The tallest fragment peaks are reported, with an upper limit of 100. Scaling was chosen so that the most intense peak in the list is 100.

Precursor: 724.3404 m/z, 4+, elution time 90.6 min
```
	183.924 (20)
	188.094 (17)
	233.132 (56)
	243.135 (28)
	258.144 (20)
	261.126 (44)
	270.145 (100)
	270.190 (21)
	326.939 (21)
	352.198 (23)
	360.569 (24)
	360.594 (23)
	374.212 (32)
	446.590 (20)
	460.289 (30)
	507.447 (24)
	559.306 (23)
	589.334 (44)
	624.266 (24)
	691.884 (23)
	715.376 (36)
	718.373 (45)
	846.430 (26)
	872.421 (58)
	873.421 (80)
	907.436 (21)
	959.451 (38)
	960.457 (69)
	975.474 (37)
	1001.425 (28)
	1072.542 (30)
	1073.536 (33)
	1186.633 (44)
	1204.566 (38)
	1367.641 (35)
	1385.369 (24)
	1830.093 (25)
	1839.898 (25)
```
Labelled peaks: 460.29 (y4) | 589.33 (y5 +E) | 718.37 (y6 +E) | 846.43 (y7 +Q) | 975.47 (y8 +E) | 1204.57 (y10 +TQ) | 1367.64 (y11 +Y)
Possible peptides:
1. TKTDNQQAGYYEKYTQEQEEALTR	fairly high, 90%
Modifications: none
Calculated mass: 2893.3366 Da
Mass error: -1.4 ppm
Explained intensity: 19%
Bonds covered: 7 of 23
Protein's organism: Chlorobaculum tepidum
Precursor neutral mass: 2893.332 Da
Stretches of unproven order: T1-K13, T15-Q16, A21-R24
Further peaks fit a co-eluting peptide: M[Oxidation]ILLSPQEQQSR/2 at m/z 723.38, with 261.13 (b2) | 374.21 (b3) | 872.42 (y7) | 959.45 (y8) | 1072.54 (y9)

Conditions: The material is from Chlorobaculum tepidum TLS. Sample conditions: material: whole cell lysate; time: 40 hours post incubation. Digestion of the proteins employed trypsin. Acquired with HCD fragmentation.